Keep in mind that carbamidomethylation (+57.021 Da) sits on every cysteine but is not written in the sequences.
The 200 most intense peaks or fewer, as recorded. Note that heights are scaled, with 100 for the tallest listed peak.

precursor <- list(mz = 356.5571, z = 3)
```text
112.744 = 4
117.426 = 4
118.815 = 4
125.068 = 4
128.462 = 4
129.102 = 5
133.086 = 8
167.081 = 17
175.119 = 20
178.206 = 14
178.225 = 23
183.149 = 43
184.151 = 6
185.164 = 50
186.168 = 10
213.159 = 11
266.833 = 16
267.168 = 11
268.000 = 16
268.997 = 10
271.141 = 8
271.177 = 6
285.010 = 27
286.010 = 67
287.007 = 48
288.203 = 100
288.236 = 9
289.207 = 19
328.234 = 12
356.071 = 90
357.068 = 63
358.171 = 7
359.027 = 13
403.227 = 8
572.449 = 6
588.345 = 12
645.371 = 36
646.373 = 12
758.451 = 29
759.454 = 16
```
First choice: IVPIK[GG]DIR
Reliability: 99%
Chemical formula: C48H86N14O13
Calculated mass: 1066.6499 Da
Share of listed intensity explained: 37%
Organism: Homo sapiens
Ions assigned:
mz,ion
288.203,y2
185.164,a2
645.371,y4
758.451,y5
175.119,y1
289.207,y2 13C
759.454,y5 13C
646.373,y4 13C
213.159,b2
186.168,a2 13C
403.227,y3
358.171,internal K[GG]D
271.177,y2-NH3

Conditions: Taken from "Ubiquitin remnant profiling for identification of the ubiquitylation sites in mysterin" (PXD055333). The sample was prepared from Homo sapiens. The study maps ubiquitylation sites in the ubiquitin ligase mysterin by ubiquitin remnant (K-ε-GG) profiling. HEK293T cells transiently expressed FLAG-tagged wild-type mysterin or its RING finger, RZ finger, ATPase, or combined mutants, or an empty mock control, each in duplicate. Sample details: strain: HEK293T; material: cells; genotype: mysterin RING finger and RZ finger mutant (H4014N/H4509A) overexpression; extract: K-ε-GG ubiquitin remnant peptide enrichment. Protease used: trypsin. Instrument: Orbitrap Fusion Lumos (fragmentation by HCD).